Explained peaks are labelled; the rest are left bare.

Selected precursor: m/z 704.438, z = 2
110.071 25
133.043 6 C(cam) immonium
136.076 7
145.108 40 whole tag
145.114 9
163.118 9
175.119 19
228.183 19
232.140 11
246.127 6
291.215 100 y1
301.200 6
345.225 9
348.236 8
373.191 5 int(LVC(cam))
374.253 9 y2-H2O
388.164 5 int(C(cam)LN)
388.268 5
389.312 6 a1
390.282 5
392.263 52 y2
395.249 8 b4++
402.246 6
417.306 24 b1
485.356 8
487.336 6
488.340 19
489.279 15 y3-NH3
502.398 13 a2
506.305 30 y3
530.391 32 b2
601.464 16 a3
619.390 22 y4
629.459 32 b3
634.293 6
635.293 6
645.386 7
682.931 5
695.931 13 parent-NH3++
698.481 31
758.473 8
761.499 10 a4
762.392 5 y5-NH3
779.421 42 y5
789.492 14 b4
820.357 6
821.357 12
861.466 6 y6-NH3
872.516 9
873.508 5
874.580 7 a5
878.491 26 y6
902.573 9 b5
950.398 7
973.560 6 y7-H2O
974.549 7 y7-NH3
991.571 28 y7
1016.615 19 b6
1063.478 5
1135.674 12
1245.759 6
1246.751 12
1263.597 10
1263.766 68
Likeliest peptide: (itraq4)-K(itraq4)LVC(cam)LNTK(itraq4)
Assignment confidence: 99%
Could also be: none
Calculated monoisotopic mass: 1406.8645 Da; Matched intensity: 61%; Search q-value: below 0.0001; Protein match: Prostaglandin G/H synthase 1 (Ptgs1, P22437); Order not shown by the fragments: none

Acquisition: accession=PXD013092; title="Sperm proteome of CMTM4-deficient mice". The origin of the sample is Mus musculus. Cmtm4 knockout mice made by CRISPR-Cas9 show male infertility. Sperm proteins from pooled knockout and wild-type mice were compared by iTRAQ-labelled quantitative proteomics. Sample conditions: material: sperm; itraq mix: Cmtm4 knockout and wild type. Protease for the digest: trypsin. Measurements were performed with Q Exactive as the instrument.